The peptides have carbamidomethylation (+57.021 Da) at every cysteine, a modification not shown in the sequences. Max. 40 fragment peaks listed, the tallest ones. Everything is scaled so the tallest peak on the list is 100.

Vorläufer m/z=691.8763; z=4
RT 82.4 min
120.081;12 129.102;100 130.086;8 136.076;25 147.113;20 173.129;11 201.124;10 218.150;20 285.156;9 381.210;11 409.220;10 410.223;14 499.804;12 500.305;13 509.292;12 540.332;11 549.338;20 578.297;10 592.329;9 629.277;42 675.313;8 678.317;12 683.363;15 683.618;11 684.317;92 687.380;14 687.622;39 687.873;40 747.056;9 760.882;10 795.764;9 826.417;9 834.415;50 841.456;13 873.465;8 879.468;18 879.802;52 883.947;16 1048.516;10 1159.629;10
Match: KNGIIKTDKVFEVMLATDRSHYAK
Probability correct: 90%
Close rivals: -
Calculated mass: 2763.4742 Da
Error: +0.7 ppm
Matched intensity: 65%
Protein: Protein-L-isoaspartate(D-aspartate) O-methyltransferase (PCMT1, P22061)
Species: Homo sapiens
Precursor neutral mass: 2763.476 Da
Order taken from the database: G3-I5, K6-K9, E12-L15, A16-H21
What each peak is:
147.11 y1
218.15 y2
381.21 y3
1048.52 y9
760.88 y13^2
834.42 y14^2
883.95 y15^2
747.06 y19^3
841.46 y22^3
879.47 y23^3
499.80 b9^2
549.34 b10^2
873.47 b23^3
129.10 y1-H2O
130.09 y1-NH3
201.12 y2-NH3
540.33 b10-H2O^2
687.62 parent-NH3^4
285.16 int NGI
120.08 immonium F
136.08 immonium Y
500.31 b9^2 M+1
687.87 parent-NH3^4 M+1
879.80 y23^3 M+1

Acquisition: Species sampled: Homo sapiens. Recorded for this sample: strain: K562; material: cytoplasmic fraction; extract: total protein; method: nanoLC-MS/MS Q Exactive Plus, data-dependent; fraction: unfractionated. The digesting enzyme was trypsin. MS2 fragmentation method: HCD.